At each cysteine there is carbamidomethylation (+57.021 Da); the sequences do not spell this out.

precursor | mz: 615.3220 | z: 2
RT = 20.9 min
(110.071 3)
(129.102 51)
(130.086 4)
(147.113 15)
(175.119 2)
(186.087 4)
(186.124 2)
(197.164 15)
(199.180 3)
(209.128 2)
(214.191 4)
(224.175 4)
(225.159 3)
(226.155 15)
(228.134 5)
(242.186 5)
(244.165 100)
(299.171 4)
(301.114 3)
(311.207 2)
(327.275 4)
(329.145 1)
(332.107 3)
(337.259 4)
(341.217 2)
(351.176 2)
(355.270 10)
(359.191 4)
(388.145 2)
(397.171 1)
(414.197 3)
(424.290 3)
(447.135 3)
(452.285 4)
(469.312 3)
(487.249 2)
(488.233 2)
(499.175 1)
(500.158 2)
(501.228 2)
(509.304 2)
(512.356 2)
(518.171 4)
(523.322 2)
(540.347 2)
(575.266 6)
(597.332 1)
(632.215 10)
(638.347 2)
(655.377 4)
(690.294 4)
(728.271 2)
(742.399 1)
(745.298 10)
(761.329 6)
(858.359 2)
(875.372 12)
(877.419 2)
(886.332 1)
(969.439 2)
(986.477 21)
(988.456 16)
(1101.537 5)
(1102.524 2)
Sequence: KIINADSEDPK
Posterior probability: 99%
Modified residues: none
Calculated monoisotopic mass: 1228.6299 Da
Precursor mass error: -0.4 ppm
Backbone bonds with an ion: 10 of 10
Protein: 26S proteasome regulatory subunit 7 (PSMC2, P35998)
Protein positions: 100-110
Protein's organism: Homo sapiens
Residues whose order the peaks leave open: none
Interpreted peaks: y1 (147.113) | y2 (244.165) | y3 (359.191) | y4 (488.233) | y5 (575.266) | y6 (690.294) | y7 (761.329) | y8 (875.372) | y9 (988.456) | y10 (1101.537) | b2 (242.186) | b3 (355.270) | b4 (469.312) | b5 (540.347) | b6 (655.377) | b9 (986.477) | y1-H2O (129.102) | y1-NH3 (130.086) | y2-H2O (226.155) | b2-H2O (224.175) | b2-NH3 (225.159) | b3-H2O (337.259) | b4-NH3 (452.285) | b5-NH3 (523.322) | b6-NH3 (638.347) | a2 (214.191) | a3 (327.275) | a5 (512.356) | internal NA (186.087) | internal IN (228.134) | internal INA (299.171) | internal NAD (301.114) | internal DSE (332.107) | internal IIN (341.217) | internal NADS (388.145) | internal INAD (414.197) | internal DSED (447.135)

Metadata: Sample species: Homo sapiens. Recorded for this sample: clinical group: histologically normal; time: adult; material: B cells; extract: basic reversed-phase peptide fractionation; method: basic reversed-phase fractionation, LTQ Orbitrap Elite; fraction: 15. Ion dissociation was performed by HCD.